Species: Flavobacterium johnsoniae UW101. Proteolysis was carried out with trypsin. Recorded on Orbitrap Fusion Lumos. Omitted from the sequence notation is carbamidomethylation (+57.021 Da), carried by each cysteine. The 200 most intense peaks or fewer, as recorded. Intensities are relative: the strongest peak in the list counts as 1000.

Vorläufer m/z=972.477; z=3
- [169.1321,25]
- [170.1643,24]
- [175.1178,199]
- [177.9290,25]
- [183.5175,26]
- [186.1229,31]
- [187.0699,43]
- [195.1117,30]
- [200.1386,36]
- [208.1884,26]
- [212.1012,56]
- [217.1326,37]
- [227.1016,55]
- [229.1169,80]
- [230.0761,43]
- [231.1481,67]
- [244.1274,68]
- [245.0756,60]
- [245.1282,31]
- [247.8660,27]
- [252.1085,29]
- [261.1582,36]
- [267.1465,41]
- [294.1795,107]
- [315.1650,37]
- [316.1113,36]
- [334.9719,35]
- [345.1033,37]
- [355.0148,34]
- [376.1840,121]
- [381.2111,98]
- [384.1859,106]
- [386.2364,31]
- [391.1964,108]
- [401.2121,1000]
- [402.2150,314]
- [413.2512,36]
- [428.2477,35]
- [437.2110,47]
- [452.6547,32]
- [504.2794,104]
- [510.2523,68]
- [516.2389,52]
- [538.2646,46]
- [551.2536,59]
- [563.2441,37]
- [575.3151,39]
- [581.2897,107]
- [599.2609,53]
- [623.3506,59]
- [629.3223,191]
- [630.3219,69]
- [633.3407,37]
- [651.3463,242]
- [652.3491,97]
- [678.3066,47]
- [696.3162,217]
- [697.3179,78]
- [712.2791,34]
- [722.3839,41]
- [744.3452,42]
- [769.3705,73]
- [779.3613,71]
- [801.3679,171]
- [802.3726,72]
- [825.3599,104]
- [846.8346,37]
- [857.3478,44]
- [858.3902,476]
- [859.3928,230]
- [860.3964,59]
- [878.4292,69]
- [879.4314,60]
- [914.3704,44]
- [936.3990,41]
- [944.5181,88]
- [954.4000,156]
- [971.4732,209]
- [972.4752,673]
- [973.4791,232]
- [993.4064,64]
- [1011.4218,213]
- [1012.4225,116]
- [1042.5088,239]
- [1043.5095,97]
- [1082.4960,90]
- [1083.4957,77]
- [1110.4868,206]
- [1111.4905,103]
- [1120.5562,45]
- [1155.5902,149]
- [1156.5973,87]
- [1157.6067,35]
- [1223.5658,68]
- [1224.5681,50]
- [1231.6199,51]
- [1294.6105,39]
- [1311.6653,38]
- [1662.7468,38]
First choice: KDLFFPPVSEADEEGVLAIGGDLDPER
P(correct): 99%
Chemical formula: C130H199N31O45
Bonds covered: 14 of 26
Protein match: Leucyl/phenylalanyl-tRNA--protein transferase (aat, A5FJI6)
Observed mass: 2914.409 Da
Fragment assignments: 175.1178 y1, 401.2121 y3, 516.2389 y4, 629.3223 y5, 315.1650 y5^2, 744.3452 y6, 801.3679 y7, 858.3902 y8, 1042.5088 y10, 1155.5902 y11, 244.1274 b2, 504.2794 b4, 651.3463 b5, 944.5181 b8, 1231.6199 b11, 384.1859 y3-NH3, 227.1016 b2-NH3, 633.3407 b5-H2O, 623.3506 a5, 972.4752 prec^3, 187.0699 int(AD), 195.1117 int(PP), 217.1326 int(FP-CO), 229.1169 int(DL), 230.0761 int(GGD), 245.0756 int(DE), 245.1282 int(FP), 261.1582 int(LF), 294.1795 int(PPV), 316.1113 int(EAD), 376.1840 int(DLF), 381.2111 int(PPVS), 510.2523 int(PPVSE), 581.2897 int(PPVSEA), 599.2609 int(PVSEAD), 402.2150 y3 M+1, 630.3219 y5 M+1, 652.3491 b5 M+1, 802.3726 y7 M+1, 859.3928 y8 M+1, 860.3964 y8 M+2, 1043.5095 y10 M+1, 1156.5973 y11 M+1, 1157.6067 y11 M+2